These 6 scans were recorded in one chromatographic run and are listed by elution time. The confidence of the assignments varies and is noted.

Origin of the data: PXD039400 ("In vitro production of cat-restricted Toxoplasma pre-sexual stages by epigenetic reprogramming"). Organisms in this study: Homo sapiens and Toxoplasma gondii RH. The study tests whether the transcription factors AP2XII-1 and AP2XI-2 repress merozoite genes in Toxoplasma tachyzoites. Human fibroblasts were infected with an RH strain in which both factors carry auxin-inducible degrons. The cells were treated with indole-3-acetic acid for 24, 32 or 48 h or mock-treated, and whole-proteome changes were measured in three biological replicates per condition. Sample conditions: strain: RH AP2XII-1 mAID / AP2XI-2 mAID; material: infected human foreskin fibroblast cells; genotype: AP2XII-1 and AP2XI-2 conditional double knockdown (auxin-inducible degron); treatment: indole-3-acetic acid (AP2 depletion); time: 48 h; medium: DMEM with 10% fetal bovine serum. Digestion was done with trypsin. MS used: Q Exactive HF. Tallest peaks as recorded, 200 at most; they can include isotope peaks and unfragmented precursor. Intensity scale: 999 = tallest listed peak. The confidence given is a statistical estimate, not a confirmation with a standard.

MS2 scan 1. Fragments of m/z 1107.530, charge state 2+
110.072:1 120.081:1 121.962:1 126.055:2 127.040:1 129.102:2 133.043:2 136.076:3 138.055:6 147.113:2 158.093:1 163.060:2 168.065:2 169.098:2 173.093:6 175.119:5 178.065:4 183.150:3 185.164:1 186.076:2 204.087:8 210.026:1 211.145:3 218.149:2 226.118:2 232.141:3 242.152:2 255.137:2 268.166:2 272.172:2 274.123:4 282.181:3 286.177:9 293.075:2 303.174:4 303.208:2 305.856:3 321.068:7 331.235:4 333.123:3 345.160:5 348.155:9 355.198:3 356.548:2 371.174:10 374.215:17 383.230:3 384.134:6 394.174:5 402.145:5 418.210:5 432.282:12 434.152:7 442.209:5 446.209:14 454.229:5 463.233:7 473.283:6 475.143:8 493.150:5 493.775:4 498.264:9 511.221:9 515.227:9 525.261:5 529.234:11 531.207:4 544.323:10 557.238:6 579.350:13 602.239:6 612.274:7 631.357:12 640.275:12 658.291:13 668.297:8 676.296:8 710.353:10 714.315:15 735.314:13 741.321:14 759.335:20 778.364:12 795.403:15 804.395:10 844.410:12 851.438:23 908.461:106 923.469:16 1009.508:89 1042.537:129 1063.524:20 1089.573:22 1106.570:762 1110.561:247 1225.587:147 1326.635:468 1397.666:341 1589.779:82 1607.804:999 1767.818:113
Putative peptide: TALC[Carbamidomethyl]C[Carbamidomethyl]PLATDTTGGYSAVAAGR at M+1 (confidence 99%)
Calculated mass: 2212.0253 Da
Observed mass: 2213.045 Da (M+1 peak)
Fragment assignments:
C(cam) immonium: 133.043
Y immonium: 136.076
y(1)-NH3: 158.093
b(2): 173.093
y(1): 175.119
int PL-CO: 183.150
int PL: 211.145
y(2): 232.141
int AVA: 242.152
b(3)-H2O: 268.166
int LC[Carbamidomethyl]: 274.123
int PLA: 282.181
b(3): 286.177
int C[Carbamidomethyl]C[Carbamidomethyl]-CO: 293.075
y(3): 303.174
int C[Carbamidomethyl]C[Carbamidomethyl]: 321.068
int ALC[Carbamidomethyl]: 345.160
int C[Carbamidomethyl]PL: 371.174
y(4): 374.215
int PLAT: 383.230
a(4): 418.210
int LC[Carbamidomethyl]C[Carbamidomethyl]: 434.152
b(4): 446.209
y(5): 473.283
int LC[Carbamidomethyl]C[Carbamidomethyl]P: 531.207
y(6): 544.323
y(7): 631.357
y(17)-H2O^2: 795.403
y(17)^2: 804.395
y(9): 851.438
y(10): 908.461
y(11): 1009.508
y(12): 1110.561
y(13): 1225.587
y(14): 1326.635
y(15): 1397.666
y(17)-H2O: 1589.779
y(17): 1607.804
y(18): 1767.818

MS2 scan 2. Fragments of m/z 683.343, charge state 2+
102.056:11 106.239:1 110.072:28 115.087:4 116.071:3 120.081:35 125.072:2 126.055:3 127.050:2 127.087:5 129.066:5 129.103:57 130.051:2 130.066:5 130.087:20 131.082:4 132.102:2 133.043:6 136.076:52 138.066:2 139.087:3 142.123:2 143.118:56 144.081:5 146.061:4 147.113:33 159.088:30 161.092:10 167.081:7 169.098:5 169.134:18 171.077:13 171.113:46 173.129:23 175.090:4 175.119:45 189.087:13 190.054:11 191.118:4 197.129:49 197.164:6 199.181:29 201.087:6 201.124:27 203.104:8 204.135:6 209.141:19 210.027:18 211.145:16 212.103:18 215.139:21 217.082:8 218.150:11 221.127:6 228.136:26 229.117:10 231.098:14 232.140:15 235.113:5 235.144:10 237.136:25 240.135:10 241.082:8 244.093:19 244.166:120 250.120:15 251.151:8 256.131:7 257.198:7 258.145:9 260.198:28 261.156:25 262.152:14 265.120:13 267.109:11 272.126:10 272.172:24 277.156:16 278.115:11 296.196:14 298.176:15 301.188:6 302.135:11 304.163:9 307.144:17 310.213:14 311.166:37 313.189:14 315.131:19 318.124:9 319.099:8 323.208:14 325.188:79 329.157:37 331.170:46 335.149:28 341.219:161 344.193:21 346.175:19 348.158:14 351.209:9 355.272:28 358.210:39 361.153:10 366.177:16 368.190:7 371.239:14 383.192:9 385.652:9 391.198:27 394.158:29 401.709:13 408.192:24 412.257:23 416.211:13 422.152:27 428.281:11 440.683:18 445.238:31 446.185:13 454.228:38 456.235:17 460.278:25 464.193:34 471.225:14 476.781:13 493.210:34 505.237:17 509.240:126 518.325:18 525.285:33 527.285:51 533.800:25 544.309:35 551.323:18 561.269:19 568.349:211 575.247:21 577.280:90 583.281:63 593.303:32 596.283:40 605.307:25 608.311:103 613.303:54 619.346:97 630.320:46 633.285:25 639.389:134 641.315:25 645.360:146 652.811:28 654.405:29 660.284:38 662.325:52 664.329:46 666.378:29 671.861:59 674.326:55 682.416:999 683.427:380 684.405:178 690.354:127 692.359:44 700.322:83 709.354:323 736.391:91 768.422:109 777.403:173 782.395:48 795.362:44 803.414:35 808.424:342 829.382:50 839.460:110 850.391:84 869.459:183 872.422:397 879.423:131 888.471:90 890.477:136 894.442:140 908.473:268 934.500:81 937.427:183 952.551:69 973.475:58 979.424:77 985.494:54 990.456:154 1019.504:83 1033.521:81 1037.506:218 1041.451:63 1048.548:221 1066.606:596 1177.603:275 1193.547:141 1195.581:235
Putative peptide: TSEGTLFW[Dioxidation]APPK (confidence 75%); else anything else (confidence 25%)
Observed mass: 1364.671 Da
Fragment assignments:
E immonium: 102.056
F immonium: 120.081
y(1)-H2O: 129.103
y(1)-NH3: 130.087
y(1): 147.113
a(2): 161.092
b(2)-H2O: 171.077
b(2): 189.087
y(2): 244.166
y(3)-H2O: 323.208
y(3): 341.219
y(4): 412.257
y(5)-NH3: 613.303
y(5): 630.320
y(7): 890.477
y(9): 1048.548

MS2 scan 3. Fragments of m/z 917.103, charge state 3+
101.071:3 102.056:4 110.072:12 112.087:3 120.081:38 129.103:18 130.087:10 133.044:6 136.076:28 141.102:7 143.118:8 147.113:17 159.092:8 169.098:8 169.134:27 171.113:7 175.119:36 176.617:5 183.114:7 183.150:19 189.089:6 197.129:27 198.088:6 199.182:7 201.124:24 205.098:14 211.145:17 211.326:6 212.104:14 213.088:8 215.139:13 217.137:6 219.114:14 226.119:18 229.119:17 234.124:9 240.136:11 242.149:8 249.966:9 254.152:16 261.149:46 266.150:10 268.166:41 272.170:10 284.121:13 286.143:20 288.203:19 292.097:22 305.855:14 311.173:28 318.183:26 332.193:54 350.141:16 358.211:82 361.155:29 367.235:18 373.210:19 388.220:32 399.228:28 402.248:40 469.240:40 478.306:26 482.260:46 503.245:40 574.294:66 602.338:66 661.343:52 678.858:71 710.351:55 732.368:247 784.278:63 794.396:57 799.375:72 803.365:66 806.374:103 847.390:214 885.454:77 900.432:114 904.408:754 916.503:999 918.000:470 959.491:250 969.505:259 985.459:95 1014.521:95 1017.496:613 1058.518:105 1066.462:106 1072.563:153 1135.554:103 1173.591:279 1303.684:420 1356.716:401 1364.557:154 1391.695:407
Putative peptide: MDAGNFSC[Carbamidomethyl]PGIVDPLGVLGDSAGDNIR at M+2 (confidence 90%)
Calculated mass: 2746.2691 Da
Observed mass: 2748.287 Da (M+2 peak)
Fragment assignments:
R-NH3 immonium: 112.087
F immonium: 120.081
C(cam) immonium: 133.044
y(1): 175.119
int PGI: 268.166
y(2): 288.203
int PGIV: 367.235
y(3): 402.248
int PGIVD: 482.260
y(5): 574.294
y(7): 732.368
y(8): 847.390
y(9): 904.408
y(10): 1017.496
y(12): 1173.591
b(13): 1364.557

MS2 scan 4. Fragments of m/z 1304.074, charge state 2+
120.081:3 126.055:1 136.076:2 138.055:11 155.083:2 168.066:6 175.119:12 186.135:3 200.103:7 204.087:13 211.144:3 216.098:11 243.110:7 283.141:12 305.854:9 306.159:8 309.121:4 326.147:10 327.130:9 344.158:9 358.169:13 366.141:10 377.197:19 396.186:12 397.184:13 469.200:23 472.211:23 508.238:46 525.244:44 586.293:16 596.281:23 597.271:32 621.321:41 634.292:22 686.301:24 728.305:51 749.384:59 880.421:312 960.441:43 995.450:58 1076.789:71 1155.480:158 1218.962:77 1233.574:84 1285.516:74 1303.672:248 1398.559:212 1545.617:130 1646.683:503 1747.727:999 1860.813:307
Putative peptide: GAQNTAAMLTTFNEC[Carbamidomethyl]DMGALMAMR at M+2 (confidence 99%)
Calculated mass: 2604.1263 Da
Observed mass: 2606.133 Da (M+2 peak)
Fragment assignments:
F immonium: 120.081
y(1): 175.119
int AQ: 200.103
int NT: 216.098
int QN: 243.110
y(2): 306.159
int QNT-H2O: 326.147
int QNT: 344.158
y(3): 377.197
b(5): 472.211
y(4): 508.238
b(6)-H2O: 525.244
b(7)-H2O: 596.281
y(5): 621.321
b(8)-NH3: 728.305
y(7): 749.384
y(8): 880.421
y(9): 995.450
y(10): 1155.480
y(12): 1398.559
y(14): 1646.683
y(15): 1747.727
y(16): 1860.813

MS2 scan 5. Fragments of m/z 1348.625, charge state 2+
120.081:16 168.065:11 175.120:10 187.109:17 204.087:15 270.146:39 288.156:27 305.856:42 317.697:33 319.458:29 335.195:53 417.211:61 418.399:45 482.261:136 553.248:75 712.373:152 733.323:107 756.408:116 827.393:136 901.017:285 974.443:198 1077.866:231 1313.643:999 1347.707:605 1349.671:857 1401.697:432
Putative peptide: SVTFAC[Carbamidomethyl]GDNETLSPELFDMVFSTK at M+1 (confidence 90%)
Calculated mass: 2694.2193 Da
Observed mass: 2695.235 Da (M+1 peak)
Fragment assignments:
F immonium: 120.081
b(2): 187.109
b(3)-H2O: 270.146
b(3): 288.156
y(3): 335.195
b(4)-H2O: 417.211
y(4): 482.261
y(6): 712.373
int PELFDM: 733.323
y(7): 827.393
y(11): 1313.643

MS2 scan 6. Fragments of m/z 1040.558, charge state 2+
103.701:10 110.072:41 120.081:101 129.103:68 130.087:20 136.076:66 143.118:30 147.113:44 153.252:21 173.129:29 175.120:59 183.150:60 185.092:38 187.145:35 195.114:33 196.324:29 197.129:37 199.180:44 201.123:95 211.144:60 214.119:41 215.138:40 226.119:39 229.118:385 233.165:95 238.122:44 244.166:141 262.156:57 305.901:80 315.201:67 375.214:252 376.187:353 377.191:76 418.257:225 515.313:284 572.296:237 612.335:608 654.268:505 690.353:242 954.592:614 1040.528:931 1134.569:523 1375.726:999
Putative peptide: VEFLDVGC[Carbamidomethyl]GFGGLLVSLAPK at M+2 (confidence 90%)
Calculated mass: 2077.0918 Da
Observed mass: 2079.101 Da (M+2 peak)
Fragment assignments:
F immonium: 120.081
y(1)-H2O: 129.103
y(1)-NH3: 130.087
y(1): 147.113
a(2): 201.123
b(2): 229.118
y(2): 244.166
y(3): 315.201
b(3): 376.187
b(3) isotope: 377.191
y(5): 515.313
y(10): 954.592
y(14): 1375.726